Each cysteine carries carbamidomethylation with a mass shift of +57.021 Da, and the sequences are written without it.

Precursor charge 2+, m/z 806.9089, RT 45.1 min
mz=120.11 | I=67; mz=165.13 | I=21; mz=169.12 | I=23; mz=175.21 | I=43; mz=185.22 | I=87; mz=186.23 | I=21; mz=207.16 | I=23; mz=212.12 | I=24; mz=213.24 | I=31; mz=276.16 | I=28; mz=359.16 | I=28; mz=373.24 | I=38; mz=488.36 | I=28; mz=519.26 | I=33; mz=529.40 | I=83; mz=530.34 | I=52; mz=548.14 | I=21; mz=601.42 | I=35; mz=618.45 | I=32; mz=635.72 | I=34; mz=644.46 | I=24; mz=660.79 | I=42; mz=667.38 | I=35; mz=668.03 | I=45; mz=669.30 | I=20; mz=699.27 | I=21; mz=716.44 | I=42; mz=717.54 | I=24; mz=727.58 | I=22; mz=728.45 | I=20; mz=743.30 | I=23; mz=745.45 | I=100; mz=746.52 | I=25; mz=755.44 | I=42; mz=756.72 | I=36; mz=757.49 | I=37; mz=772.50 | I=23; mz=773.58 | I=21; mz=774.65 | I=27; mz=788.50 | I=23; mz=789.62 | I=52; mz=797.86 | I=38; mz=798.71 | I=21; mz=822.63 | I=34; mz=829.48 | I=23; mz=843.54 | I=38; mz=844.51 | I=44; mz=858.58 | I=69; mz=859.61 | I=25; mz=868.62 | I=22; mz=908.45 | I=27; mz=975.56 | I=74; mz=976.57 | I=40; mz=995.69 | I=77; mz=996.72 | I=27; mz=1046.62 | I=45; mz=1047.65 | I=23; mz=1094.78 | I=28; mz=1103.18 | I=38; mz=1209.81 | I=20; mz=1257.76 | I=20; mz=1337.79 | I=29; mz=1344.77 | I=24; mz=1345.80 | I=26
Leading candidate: FQQDVHLGSLDRPT, probability 0.99
Modified residues: none; Chemical formula: C70H109N21O23; Calculated mass: 1611.8005 Da; Share of listed intensity explained: 33%; Cleavages seen: 8 of 13; Protein: ER membrane protein complex subunit 3 (TGME49_230100, A0A125YFK0); Residues: 273-286; Order not fixed by the main ion series: F1-Q2, G8-S9, D11-T14
Ions assigned: y7 = 745.45, y9 = 995.69, y8 = 858.58, b6 = 755.44, y3 or y7^2 = 373.24, p-H2O^2 = 797.86, y5 = 601.42, b4 = 519.26, b5 = 618.45, y12 = 1337.79, b2 = 276.16, y10 = 1094.78, y4 = 488.36, b8-NH3 = 908.45, y9 isotope = 996.72, y8 isotope = 859.61, y7 isotope = 746.52, b7 = 868.62, y10^2 = 548.14, y11 = 1209.81

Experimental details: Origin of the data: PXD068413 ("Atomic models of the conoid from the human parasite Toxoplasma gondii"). The origin of the sample is Toxoplasma gondii. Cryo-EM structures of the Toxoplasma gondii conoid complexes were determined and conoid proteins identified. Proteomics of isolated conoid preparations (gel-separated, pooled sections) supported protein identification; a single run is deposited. The proteins were cleaved with trypsin. Measurements were performed with Orbitrap Eclipse as the instrument. Fragment m/z values are accurate only to about 0.5.